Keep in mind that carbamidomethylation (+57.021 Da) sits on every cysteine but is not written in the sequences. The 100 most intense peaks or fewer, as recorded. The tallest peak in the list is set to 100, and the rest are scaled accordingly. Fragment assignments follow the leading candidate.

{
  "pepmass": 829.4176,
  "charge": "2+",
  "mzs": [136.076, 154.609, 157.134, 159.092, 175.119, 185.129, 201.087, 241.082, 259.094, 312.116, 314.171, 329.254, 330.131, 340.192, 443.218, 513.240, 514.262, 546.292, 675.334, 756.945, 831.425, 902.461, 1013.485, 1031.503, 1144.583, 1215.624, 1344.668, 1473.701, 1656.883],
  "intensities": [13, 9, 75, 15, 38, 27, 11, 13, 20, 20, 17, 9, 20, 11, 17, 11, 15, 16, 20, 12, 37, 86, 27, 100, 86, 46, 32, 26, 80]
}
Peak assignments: 175.119 [y1 +R]; 546.292 [y4 +ELE]; 675.334 [y5 +E]; 831.425 [y6 +K[Formyl]]; 902.461 [y7 +A]; 1031.503 [y8 +E]; 1144.583 [y9 +L]; 1215.624 [y10 +A]; 1344.668 [y11 +E]; 1473.701 [y12 +E]; 185.129 [b2 +AL]; 314.171 [b3 +E]; 443.218 [b4 +E]; 1013.485 [y8-H2O]; 157.134 [a2]; 201.087 [internal EA]; 241.082 [internal EE-H2O]; 259.094 [internal EE]; 330.131 [internal EEA]
Potential peptides:
#1 ALEEALEAK[Formyl]EELER - 90%
Elemental formula: C70H116N18O28
Matched intensity: 79%
Neutral mass: 1656.821 Da
Order taken from the database: A1-L2, E11-E13

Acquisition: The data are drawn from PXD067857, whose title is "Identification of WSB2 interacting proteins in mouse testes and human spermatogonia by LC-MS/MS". The study covers Homo sapiens and Mus musculus. Enzyme used for proteolysis: trypsin. Instrument: Orbitrap Fusion Lumos. Fragments with a clear isotope pattern were recalculated as singly charged ions.